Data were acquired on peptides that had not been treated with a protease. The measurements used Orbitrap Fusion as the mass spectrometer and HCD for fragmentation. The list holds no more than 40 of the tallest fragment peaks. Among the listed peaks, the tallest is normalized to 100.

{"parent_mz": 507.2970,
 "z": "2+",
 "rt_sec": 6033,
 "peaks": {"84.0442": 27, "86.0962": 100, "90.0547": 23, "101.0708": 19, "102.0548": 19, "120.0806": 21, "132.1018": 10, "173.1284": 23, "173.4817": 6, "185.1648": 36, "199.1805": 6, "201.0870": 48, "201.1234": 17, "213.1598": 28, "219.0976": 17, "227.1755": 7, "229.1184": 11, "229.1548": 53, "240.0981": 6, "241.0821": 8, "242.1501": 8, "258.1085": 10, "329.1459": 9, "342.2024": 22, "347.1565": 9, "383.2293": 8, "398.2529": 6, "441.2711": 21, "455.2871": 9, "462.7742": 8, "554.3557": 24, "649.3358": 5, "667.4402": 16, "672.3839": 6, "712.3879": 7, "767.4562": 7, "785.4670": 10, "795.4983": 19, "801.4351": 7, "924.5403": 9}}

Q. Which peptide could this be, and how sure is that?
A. VILDLLQEA 99%

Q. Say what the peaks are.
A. 84.0442 is Imm-E-H2O; 86.0962 is Imm-L/I; 90.0547 is y1; 101.0708 is Imm-Q; 102.0548 is Imm-E; 185.1648 is a2; 199.1805 is int IL-CO; 201.0870 is y2-H2O; 201.1234 is int LD-CO; 213.1598 is b2; 219.0976 is y2; 227.1755 is int IL; 229.1184 is int LD; 240.0981 is int QE-H2O; 242.1501 is int LQ; 258.1085 is int QE; 329.1459 is y3-H2O; 342.2024 is int ILD; 347.1565 is y3; 441.2711 is b4; 455.2871 is int ILDL; 554.3557 is b5; 667.4402 is b6; 795.4983 is b7; 801.4351 is y7; 924.5403 is b8

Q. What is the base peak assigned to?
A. That's Imm-L/I at m/z 86.0962, in other words the immonium ion of leucine or isoleucine.

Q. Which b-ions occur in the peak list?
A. b2, b4, b5, b6, b7 and b8.

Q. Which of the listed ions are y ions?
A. y1, y2, y3 and y7.

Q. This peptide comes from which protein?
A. tRNA N6-adenosine threonylcarbamoyltransferase (OSGEP, Q9NPF4), residues 52 to 60.